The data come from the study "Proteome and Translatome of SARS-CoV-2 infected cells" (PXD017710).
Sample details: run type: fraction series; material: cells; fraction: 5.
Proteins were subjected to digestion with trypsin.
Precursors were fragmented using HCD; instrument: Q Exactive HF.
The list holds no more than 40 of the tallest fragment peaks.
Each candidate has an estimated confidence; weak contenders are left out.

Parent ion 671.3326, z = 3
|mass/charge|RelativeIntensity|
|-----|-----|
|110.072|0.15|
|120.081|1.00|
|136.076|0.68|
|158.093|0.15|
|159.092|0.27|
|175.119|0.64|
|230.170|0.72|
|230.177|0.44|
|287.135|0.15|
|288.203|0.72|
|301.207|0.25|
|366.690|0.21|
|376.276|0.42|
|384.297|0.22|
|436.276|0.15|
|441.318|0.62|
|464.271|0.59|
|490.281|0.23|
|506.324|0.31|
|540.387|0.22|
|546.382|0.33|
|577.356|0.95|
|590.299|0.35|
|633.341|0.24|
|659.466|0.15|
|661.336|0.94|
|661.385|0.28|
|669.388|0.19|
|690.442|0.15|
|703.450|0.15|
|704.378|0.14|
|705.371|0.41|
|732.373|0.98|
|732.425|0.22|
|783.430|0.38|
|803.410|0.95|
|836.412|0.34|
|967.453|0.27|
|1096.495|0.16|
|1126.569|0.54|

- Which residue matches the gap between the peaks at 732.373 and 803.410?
  That is a gap of 71.037, so it matches alanine (A) (residue mass 71.037).

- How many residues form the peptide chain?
  The peptide is 17 residues long.

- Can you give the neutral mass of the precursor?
  Applying (m/z − 1.00728) × 3 yields 2010.976 Da.

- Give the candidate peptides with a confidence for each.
  (tmt)-DTSGAAALEMMSQAMIR
Conf.: 99%
Other candidates: -

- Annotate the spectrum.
  y1-NH3: 158.09
y1: 175.12
whole tag: 230.17
SQA internal: 287.14
y2: 288.20
y4: 490.28
b4: 590.30
a5: 633.34
b5: 661.34
a6: 704.38
y6: 705.37
b6: 732.37
b7: 803.41
y7: 836.41
y8: 967.45
y9: 1096.50

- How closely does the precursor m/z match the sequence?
  The calculated m/z comes out at 671.3319, for an error of +1.0 ppm.

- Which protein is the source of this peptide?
  RNA polymerase II-associated factor 1 homolog (PAF1, Q8N7H5), residues 231 to 247.

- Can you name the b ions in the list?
  b4, b5, b6 and b7.

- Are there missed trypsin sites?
  No missed sites.